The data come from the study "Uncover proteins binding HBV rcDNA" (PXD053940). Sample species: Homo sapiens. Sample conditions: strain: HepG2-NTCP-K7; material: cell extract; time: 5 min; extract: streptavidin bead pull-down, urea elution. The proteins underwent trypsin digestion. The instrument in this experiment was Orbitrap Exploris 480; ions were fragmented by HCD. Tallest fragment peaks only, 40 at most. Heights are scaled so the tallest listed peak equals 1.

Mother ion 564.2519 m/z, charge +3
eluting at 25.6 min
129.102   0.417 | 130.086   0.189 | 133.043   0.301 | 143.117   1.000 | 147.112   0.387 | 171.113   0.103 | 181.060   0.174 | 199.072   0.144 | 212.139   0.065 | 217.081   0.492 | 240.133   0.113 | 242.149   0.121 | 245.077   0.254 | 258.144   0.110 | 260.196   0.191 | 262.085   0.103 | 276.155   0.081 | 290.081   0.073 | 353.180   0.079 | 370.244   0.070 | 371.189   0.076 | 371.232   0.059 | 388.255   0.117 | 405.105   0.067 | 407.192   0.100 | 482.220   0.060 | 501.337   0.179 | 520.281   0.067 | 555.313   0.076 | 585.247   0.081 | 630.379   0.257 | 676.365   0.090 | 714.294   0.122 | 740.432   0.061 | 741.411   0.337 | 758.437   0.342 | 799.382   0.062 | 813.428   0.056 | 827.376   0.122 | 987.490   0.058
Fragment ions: 147.112 [y1 +K] | 276.155 [y2 +E] | 407.192 [y3 +M] | 520.281 [y4 +I] | 676.365 [y6 +GV] | 813.428 [y7 +H] | 987.490 [y9 +SS] | 171.113 [b2 +GI] | 129.102 [y1-H2O] | 130.086 [y1-NH3] | 258.144 [y2-H2O] | 143.117 [a2] | 405.105 [int C(+57.02)ED] | 133.043 [Imm-C(cam)]
Hits:
1. GIC(+57.02)EDESSHGVIMEK - 99%
Calculated monoisotopic mass: 1689.7338 Da | Intensity explained: 44% | Backbone bonds with an ion: 8 of 14 | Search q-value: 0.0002 | Species: Homo sapiens | Residues whose order the peaks leave open: G1-I2, C3-E6, G10-V11